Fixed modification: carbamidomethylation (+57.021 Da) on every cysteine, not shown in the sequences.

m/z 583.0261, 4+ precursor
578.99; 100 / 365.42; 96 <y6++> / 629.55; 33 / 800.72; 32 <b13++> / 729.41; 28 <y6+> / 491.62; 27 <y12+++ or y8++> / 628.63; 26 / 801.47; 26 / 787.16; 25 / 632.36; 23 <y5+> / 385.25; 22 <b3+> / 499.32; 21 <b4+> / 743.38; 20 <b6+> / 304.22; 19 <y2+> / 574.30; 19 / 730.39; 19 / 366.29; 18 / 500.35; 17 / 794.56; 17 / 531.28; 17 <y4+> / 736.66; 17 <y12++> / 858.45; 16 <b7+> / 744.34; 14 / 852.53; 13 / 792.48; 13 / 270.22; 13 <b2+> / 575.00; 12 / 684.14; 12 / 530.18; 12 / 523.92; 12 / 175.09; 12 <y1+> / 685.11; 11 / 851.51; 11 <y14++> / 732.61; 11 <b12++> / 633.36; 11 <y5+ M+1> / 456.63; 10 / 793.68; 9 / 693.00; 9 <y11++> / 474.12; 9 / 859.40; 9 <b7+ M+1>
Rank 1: RIN[+0.9840]NEDN[+0.9840]SQFKDHPTLNER - low, 40% / RIN[+0.9840]N[+0.9840]EDNSQFKDHPTLNER - very low, 30% / RINN[+0.9840]EDN[+0.9840]SQFKDHPTLNER - very low, 20%
Positional isomers that this scan does not fully resolve.
Protein: Serine/threonine-protein kinase tousled-like 1 (TLK1, Q9UKI8); Protein's organism: Homo sapiens; Measured neutral mass: 2328.075 Da

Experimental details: The sample is from Homo sapiens. Recorded for this sample: strain: HEK293T; material: cells; treatment: tandem affinity purification with SFB-TLK1 bait; extract: streptavidin and S-protein affinity purified complexes. enzyme=trypsin. The instrument in this experiment was Orbitrap Fusion Lumos. Expect fragment mass errors of up to 0.5 m/z.